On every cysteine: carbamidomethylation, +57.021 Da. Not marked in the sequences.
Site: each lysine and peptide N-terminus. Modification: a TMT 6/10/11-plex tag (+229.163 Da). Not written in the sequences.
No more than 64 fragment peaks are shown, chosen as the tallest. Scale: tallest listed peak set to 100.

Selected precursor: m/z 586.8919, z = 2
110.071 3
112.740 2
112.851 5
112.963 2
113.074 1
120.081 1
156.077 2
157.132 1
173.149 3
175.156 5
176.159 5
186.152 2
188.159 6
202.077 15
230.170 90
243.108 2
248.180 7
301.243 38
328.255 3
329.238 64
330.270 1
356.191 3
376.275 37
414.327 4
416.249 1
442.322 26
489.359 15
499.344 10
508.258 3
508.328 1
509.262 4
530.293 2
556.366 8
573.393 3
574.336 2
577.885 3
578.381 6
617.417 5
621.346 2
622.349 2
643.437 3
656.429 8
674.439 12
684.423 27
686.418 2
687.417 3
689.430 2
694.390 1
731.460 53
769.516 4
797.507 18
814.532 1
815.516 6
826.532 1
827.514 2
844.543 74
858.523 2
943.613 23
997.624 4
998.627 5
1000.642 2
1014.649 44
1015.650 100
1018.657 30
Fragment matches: 376.275 y1; 489.359 y2; 617.417 y3; 674.439 y4; 731.460 y5; 844.543 y6; 329.238 b1; 442.322 b2; 499.344 b3; 556.366 b4; 684.423 b5; 797.507 b6; 656.429 y4-H2O; 827.514 y6-NH3; 301.243 a1; 414.327 a2; 769.516 a6; 577.885 precursor-H2O++; 578.381 precursor-NH3++; 243.108 internal GGQ; 356.191 internal LGGQ; 230.170 intact tag
Candidates, best first:
- VLGGQIK, 99%
Modified residues: only the fixed ones
Formula: C48[13C]8H99N11[15N]2O13
Monoisotopic mass: 1171.7694 Da
Mass error: -0.2 ppm
Order not shown by the fragments: none

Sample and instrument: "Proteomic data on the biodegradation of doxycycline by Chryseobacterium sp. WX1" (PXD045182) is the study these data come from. Sample source (organism): Chryseobacterium sp. P567. Protease: trypsin. These are HCD spectra acquired on Orbitrap Exploris 480.